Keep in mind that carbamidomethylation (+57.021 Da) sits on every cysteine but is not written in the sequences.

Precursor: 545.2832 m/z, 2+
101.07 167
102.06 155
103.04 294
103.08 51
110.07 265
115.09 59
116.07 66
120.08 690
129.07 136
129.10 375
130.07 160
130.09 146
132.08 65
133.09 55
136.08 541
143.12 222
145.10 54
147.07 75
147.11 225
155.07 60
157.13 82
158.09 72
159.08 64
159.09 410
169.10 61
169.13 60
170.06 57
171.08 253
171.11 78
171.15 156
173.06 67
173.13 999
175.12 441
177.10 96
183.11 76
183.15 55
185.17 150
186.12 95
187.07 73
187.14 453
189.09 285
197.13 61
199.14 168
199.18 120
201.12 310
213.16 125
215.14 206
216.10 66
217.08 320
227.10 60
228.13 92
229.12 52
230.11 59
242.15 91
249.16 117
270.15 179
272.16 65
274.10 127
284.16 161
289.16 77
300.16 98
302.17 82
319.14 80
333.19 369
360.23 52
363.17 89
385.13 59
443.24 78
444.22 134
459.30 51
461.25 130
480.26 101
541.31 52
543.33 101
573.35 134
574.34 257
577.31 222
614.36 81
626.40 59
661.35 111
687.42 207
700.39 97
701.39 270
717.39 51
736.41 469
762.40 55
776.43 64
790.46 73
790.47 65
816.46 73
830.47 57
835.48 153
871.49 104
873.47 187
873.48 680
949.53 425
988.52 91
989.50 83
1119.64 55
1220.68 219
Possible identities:
1) TDGELLQWK (prob. 99%)
PTMs: none; Elemental formula: C49H76N12O16; Matched intensity: 27%; Cleavages seen: 8 of 8; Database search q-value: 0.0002; Species: Trypanosoma brucei; Measured neutral mass: 1088.552 Da; Residues the ladder does not order: none
Fragment matches: {"101.07": "imm Q", "102.06": "imm E", "129.10": "y1-H2O+", "130.09": "y1-NH3+", "147.11": "y1+", "159.09": "imm W", "189.09": "a2+", "217.08": "b2+", "274.10": "b3+", "300.16": "internal-GEL", "333.19": "y2+", "385.13": "b4-H2O+", "443.24": "y3-H2O+", "444.22": "y3-NH3+", "461.25": "y3+", "574.34": "y4+", "687.42": "y5+", "816.46": "y6+", "873.48": "y7+", "988.52": "y8+"}

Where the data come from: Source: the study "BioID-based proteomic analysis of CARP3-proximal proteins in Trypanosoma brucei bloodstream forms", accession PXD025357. Sample organism: Trypanosoma brucei. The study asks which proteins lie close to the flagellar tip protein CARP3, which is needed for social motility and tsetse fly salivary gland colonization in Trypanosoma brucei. Experimental condition: material: cells; time: bloodstream form. Protease for the digest: trypsin. MS used: Q Exactive. Fragment m/z values are singly charged equivalents where a charge could be assigned, and as recorded otherwise.